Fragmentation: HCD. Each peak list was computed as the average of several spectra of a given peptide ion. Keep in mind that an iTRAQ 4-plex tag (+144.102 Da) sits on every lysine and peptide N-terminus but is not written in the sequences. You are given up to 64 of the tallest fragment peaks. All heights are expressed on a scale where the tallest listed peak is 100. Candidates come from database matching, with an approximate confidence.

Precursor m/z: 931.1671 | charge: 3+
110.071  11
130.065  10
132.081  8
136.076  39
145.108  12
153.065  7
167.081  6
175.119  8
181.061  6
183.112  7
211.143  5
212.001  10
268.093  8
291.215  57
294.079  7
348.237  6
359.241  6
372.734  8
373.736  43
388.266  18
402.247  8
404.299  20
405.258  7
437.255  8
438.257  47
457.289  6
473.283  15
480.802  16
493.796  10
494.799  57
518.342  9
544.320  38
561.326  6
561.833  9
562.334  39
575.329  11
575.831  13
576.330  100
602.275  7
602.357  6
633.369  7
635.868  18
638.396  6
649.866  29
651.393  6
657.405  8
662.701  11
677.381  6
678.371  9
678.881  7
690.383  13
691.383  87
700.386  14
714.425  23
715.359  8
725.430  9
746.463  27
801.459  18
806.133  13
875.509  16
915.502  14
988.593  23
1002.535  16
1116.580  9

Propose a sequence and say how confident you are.
  LTKDELYFTLYNSNSGIANALR [0.99]

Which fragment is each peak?
576.330 is b7^2; 691.383 is b9-H2O^2; 494.799 is b6^2; 438.257 is b5^2; 373.736 is b4^2; 136.076 is imm Y; 544.320 is y5; 649.866 is b8^2; 746.463 is b4; 714.425 is y7; 988.593 is b6; 801.459 is y8; 875.509 is b5; 1002.535 is y10; 473.283 is y4; 915.502 is y9; 700.386 is b9^2; 145.108 is tag ion; 1116.580 is y11; 175.119 is y1; 657.405 is y6; 359.241 is b2

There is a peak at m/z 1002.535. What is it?
The peak at m/z 1002.535 is y10: the last 10 residues (SNSGIANALR), charge 1+.

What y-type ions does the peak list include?
y1, y4, y5, y6, y7, y8, y9, y10 and y11.

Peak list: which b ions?
b2, b4, b5, b6, b7, b8 and b9.